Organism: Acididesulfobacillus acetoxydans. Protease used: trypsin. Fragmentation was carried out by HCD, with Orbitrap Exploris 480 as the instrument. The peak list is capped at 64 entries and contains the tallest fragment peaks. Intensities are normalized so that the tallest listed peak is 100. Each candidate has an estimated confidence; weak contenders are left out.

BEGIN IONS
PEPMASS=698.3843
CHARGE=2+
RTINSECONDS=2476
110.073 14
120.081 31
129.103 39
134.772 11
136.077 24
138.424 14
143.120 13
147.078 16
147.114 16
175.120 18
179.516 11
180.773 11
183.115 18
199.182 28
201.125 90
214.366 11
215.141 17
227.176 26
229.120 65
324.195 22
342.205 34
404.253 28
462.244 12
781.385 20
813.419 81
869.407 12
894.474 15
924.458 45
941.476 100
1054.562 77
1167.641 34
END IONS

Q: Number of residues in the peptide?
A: Its length is 12 residues.

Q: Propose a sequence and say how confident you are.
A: EVLLQDFFTGVK
Estimated confidence: secure

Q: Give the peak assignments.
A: 120.08 [immonium F]; 129.10 [y1-H2O]; 147.11 [y1]; 199.18 [internal LL-CO]; 201.13 [a2]; 227.18 [internal LL]; 229.12 [b2]; 324.20 [b3-H2O]; 342.21 [b3]; 404.25 [y4]; 813.42 [y7]; 924.46 [y8-NH3]; 941.48 [y8]; 1054.56 [y9]; 1167.64 [y10]